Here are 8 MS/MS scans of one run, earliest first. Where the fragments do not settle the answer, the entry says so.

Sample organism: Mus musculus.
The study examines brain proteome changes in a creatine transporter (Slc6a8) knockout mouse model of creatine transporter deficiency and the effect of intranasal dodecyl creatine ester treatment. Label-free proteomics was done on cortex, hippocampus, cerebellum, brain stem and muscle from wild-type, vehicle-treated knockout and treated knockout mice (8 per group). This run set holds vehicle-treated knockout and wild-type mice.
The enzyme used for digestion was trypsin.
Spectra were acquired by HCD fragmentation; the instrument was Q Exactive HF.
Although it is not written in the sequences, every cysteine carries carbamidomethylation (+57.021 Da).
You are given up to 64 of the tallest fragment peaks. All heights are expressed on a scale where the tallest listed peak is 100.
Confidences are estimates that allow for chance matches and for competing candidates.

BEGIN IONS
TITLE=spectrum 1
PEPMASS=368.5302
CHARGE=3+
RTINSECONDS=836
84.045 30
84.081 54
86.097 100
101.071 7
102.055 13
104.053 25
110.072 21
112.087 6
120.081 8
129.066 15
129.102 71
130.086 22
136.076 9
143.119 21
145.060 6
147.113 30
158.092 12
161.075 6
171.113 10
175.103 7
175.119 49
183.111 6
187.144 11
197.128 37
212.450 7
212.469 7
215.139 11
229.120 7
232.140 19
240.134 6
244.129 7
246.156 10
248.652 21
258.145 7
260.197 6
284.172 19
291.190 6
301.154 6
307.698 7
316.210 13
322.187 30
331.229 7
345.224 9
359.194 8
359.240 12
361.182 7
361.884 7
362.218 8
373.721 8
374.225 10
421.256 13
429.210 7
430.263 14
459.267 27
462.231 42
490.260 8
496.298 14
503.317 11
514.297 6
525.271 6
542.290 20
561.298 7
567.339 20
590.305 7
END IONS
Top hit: KDGQLVTEGR picked at isotope +1 (prob. 90%)
Assignments:
imm. E-H2O: 84.05
imm. K-NH3: 84.08
imm. L/I: 86.10
imm. Q: 101.07
imm. E: 102.06
imm. R-NH3: 112.09
y1-NH3+: 158.09
y1+: 175.12
y2+: 232.14
b2+: 244.13
b3+: 301.15
y3+: 361.18
b4+: 429.21
y4+: 462.23
a5+: 514.30
b5-NH3+: 525.27
b5+: 542.29
y5+: 561.30

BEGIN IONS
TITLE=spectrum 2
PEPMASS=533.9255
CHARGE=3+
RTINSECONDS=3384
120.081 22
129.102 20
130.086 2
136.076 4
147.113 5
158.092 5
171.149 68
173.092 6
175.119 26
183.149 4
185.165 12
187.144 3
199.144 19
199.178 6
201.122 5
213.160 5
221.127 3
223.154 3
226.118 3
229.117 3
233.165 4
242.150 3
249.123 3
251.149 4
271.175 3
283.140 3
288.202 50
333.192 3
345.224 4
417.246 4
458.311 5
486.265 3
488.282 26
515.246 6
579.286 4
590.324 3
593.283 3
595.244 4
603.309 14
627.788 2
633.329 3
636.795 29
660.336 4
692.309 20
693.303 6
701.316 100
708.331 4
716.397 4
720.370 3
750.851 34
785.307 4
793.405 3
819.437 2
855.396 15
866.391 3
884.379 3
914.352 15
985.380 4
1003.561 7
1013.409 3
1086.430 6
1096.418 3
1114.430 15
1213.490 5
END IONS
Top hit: unknown

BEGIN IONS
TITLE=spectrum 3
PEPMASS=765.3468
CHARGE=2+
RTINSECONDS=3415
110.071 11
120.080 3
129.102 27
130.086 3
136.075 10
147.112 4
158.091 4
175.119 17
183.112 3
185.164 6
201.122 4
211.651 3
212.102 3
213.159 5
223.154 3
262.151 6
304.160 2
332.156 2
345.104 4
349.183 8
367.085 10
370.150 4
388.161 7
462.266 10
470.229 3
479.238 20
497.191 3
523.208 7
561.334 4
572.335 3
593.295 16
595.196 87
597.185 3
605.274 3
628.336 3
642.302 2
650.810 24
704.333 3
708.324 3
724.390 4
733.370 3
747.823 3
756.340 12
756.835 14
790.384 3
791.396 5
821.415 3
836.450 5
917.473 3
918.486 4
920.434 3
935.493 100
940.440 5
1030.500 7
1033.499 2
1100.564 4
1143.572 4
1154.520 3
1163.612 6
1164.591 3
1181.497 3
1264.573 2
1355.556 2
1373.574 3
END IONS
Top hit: GGDDLDPNYVLSSR with a sodium ion in place of a proton (+21.982 Da); the site is not settled (prob. 90%)
Assignments:
imm. Y: 136.08
y1-NH3+: 158.09
y1+: 175.12
internal LS-H2O: 183.11
internal VL-CO: 185.16
internal LS: 201.12
internal PN: 212.10
internal VL: 213.16
y2+: 262.15
y3-NH3+: 332.16
y3+: 349.18
b4+: 367.09
y4+: 462.27
y5+: 561.33
b6+: 595.20
y11-NH3++: 642.30
y11++: 650.81
y12++: 708.32
precursor-H2O++: 756.34
precursor-NH3++: 756.84
y7-NH3+: 821.42
y8+: 935.49
y9-NH3+: 1033.50
y10+: 1163.61
b11+: 1181.50

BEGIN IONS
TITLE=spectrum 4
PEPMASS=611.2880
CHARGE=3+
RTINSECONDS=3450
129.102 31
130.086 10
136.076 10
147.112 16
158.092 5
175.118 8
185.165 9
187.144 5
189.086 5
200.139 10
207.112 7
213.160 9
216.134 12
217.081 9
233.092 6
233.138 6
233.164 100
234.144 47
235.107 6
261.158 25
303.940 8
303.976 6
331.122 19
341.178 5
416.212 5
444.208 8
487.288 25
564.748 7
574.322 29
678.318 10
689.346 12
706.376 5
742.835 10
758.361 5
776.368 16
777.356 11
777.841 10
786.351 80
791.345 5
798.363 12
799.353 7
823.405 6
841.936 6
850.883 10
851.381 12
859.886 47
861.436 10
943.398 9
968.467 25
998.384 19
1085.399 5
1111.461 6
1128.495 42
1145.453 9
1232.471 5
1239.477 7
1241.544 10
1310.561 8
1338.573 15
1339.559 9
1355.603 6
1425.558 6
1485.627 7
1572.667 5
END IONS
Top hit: unknown

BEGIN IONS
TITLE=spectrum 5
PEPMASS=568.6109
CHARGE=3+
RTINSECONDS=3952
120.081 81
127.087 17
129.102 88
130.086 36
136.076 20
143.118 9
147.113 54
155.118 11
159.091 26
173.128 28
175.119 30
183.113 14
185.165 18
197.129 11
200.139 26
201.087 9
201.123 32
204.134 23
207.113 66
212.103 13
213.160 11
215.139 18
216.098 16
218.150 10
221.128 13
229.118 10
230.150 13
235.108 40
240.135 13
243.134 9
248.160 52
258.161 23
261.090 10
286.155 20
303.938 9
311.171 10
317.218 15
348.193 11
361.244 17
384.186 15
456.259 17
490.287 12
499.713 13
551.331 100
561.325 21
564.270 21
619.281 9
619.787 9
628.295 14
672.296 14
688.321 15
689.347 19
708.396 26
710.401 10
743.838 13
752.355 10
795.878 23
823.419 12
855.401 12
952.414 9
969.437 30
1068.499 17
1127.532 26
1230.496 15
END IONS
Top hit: LSQTFPNADFAEITK and a sodium ion in place of a proton (+21.982 Da), position not fixed by the fragments (prob. 90%)
Assignments:
imm. F: 120.08
y1-H2O+: 129.10
y1-NH3+: 130.09
y1+: 147.11
a2+: 173.13
b2-H2O+: 183.11
b2+: 201.12
y2-H2O+: 230.15
y2+: 248.16
b3-H2O+: 311.17
y3+: 361.24
y4+: 490.29
y5+: 561.33
y10++: 564.27
y6+: 708.40
y13-NH3++: 743.84
y13++: 752.36
y14++: 795.88
y10+: 1127.53

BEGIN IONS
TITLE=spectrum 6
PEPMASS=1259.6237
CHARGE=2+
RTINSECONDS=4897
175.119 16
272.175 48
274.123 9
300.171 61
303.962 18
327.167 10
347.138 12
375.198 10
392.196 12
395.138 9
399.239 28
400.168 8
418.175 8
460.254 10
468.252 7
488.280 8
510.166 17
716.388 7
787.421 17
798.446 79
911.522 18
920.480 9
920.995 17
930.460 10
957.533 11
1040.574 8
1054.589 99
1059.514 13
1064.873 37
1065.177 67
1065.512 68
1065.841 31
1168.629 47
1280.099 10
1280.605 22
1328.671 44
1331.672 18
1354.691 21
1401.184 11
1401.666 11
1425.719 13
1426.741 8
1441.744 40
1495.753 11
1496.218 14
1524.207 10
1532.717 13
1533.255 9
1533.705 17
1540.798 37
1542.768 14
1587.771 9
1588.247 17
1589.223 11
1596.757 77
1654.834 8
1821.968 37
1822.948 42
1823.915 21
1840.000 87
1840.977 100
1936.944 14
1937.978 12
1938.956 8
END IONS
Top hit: SVCAYDPALDAWQELPQLSTPR picked at isotope +1 (prob. 90%)
Assignments:
y1+: 175.12
y2+: 272.18
b3+: 347.14
internal CAY: 395.14
b4-H2O+: 400.17
b4+: 418.18
y4+: 460.25
internal CAYD: 510.17
y7+: 798.45
y8+: 911.52
y9+: 1040.57
y10+: 1168.63
y11+: 1354.69
y13+: 1540.80
y16+: 1821.97
y17+: 1936.94

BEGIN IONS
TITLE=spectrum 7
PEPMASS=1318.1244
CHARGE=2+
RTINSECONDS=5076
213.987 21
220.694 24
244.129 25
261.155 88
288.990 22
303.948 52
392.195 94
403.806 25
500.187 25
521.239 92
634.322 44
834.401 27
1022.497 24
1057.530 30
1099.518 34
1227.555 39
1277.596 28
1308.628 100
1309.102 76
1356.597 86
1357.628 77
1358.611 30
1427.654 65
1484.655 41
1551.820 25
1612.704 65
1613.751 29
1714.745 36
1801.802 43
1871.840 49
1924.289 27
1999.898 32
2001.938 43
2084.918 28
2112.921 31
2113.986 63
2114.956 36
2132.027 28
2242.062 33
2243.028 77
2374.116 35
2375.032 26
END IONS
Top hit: ELEEISERLEEAGGATSAQ(+0.98)IEMNK (prob. 85%)
Assignments:
y2-NH3+: 244.13
y2+: 261.16
y3+: 392.20
y4+: 521.24
y5+: 634.32
y7+: 834.40
y9+: 1022.50
precursor-H2O++: 1309.10
b11+: 1357.63
b15+: 1613.75
b19+: 2001.94

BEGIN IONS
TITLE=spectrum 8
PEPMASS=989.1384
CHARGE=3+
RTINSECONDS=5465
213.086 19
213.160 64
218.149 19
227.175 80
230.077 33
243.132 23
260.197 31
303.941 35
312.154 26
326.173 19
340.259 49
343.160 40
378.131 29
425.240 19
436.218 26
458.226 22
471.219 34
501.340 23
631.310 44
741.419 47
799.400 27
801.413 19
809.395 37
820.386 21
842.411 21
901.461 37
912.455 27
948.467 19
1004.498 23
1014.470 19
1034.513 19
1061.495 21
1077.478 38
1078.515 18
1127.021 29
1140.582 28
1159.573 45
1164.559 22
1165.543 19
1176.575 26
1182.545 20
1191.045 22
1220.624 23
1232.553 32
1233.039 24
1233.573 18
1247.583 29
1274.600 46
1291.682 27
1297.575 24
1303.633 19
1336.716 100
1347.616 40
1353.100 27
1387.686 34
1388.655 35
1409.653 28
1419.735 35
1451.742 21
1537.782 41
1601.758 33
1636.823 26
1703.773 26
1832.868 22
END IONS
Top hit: VLNDRDEEVELCSSVECKGIIGNDGR picked at isotope +2 (prob. 50%)
Assignments:
b2+: 213.16
y6+: 631.31
y8+: 801.41
b7+: 842.41
y19++: 1061.50
b10-NH3+: 1182.55
y13-NH3+: 1387.69